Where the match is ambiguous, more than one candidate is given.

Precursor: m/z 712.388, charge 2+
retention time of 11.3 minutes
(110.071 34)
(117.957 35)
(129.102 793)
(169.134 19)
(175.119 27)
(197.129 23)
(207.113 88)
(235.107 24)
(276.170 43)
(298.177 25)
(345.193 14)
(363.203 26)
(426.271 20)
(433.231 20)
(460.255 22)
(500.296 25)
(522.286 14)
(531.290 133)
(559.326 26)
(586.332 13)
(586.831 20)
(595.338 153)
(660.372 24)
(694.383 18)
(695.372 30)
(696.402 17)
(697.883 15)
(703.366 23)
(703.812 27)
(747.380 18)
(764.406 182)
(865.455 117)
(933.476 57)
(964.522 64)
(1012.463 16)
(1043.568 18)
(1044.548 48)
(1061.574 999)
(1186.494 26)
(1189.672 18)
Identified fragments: {"764.406": "y6", "865.455": "y7", "433.231": "y7(2+)", "964.522": "y8", "1061.574": "y9", "531.290": "y9(2+)", "1189.672": "y10", "595.338": "y10(2+)", "235.107": "b2", "363.203": "b3", "460.255": "b4", "559.326": "b5", "660.372": "b6", "129.102": "y1-H2O", "747.380": "y6-NH3", "1043.568": "y9-H2O", "1044.548": "y9-NH3", "522.286": "y9-H2O(2+)", "586.332": "y10-H2O(2+)", "345.193": "b3-H2O", "207.113": "a2", "169.134": "internal PV-CO", "197.129": "internal PV", "276.170": "internal FK", "298.177": "internal PVT", "426.271": "internal KPVT"}
Assignment: SFKPVTPSNRYK
Chance of being right: 90%
Mods: none
Formula: C65H102N18O18
Calculated monoisotopic mass: 1422.7619 Da
Share of listed intensity explained: 89%
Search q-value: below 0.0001
Taxon: Akkermansia muciniphila
Order not shown by the fragments: S1-F2, P7-K12

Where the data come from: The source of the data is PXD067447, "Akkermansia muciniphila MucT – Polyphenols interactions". The sample was sourced from Akkermansia muciniphila ATCC BAA-835. Sample conditions: strain: MucT (ATCC BAA-835); material: cells; medium: basal medium; treatment: vehicle control; time: 12 h. Proteins were proteolysed with trypsin. The spectra come from Orbitrap Exploris 480, and fragmentation was by HCD.